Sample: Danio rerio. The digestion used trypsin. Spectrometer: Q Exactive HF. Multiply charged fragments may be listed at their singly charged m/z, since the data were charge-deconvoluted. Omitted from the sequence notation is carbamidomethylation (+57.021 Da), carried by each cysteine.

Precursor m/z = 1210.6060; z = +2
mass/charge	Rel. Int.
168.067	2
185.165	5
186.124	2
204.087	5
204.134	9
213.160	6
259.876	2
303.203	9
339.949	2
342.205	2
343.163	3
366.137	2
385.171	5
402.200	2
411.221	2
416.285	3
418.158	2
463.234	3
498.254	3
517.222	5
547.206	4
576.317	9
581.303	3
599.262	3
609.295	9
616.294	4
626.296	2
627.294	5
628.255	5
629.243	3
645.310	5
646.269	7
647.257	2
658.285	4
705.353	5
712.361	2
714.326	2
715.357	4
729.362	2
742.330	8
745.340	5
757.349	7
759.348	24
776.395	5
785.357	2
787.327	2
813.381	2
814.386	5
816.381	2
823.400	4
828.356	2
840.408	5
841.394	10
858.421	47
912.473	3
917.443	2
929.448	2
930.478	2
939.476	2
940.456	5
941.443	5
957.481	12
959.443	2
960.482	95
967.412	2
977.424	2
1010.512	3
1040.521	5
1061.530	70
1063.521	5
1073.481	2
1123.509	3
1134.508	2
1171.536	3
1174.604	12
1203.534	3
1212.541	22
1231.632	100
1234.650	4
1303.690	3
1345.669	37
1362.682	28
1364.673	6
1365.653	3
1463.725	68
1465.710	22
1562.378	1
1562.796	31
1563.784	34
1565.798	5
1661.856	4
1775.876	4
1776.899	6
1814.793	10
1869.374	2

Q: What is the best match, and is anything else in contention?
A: VIESSENVVTMGITPSAECIVGK
Probability: 99%

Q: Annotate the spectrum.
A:
m/z 1231.632: y12+
m/z 960.482: y9+
m/z 1061.530: y10+
m/z 1463.725: y14+
m/z 858.421: b8+
m/z 1345.669: y13-NH3+
m/z 1562.796: y15+
m/z 1362.682: y13+
m/z 759.348: b7+
m/z 1174.604: y11+
m/z 957.481: b9+
m/z 841.394: b8-NH3+
m/z 303.203: y3+
m/z 576.317: y5+
m/z 204.134: y2+
m/z 742.330: b7-NH3+
m/z 213.160: b2+
m/z 185.165: a2+
m/z 385.171: internal PSAE
m/z 645.310: b6+
m/z 840.408: b8-H2O+
m/z 627.294: b6-H2O+
m/z 940.456: b9-NH3+
m/z 705.353: y6+
m/z 1040.521: b10-H2O+
m/z 776.395: y7+
m/z 1661.856: y16+
m/z 1775.876: y17+
m/z 658.285: internal PSAECI
m/z 416.285: y4+
m/z 498.254: b5-H2O+
m/z 343.163: internal ENV
m/z 939.476: b9-H2O+
m/z 186.124: y2-H2O+
m/z 418.158: internal SSEN
m/z 342.205: b3+
m/z 411.221: b4-H2O+

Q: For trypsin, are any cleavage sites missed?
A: Missed cleavages: none.